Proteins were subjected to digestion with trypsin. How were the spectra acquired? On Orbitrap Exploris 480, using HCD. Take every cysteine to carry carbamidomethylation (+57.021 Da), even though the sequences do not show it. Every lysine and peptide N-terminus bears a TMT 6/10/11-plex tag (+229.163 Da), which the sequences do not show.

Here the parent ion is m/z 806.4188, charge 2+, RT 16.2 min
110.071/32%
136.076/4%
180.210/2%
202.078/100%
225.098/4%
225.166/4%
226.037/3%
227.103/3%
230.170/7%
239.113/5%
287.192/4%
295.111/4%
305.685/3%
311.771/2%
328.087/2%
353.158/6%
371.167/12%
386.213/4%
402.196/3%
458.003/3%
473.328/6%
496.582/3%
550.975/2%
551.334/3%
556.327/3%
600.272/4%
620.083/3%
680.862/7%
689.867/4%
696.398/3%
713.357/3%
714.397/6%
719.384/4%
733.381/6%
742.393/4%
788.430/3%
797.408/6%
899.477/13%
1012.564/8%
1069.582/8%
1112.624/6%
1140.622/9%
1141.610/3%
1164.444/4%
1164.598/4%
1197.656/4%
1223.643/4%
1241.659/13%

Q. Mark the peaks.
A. 371.167 (y3 +HSQ); 600.272 (y6 +GAT); 713.357 (y7 +L); 287.192 (b1 +G); 556.327 (b4 +PTA); 714.397 (b6 +SA); 899.477 (b8 +GQ); 1012.564 (b9 +L); 1069.582 (b10 +G); 1140.622 (b11 +A); 1241.659 (b12 +T); 689.867 (b13^2 +H); 733.381 (b14^2 +S); 353.158 (y3-18); 680.862 (b13-18^2); 1112.624 (a11); 797.408 (precursor-18^2); 225.098 (int HS); 239.113 (int TH); 110.071 (imm(H)); 230.170 (whole tag)

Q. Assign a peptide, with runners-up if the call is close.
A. GPTASAGQLGATHSQ 99%

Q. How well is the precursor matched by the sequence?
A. Error in ppm: +0.9 (calculated m/z 806.4180).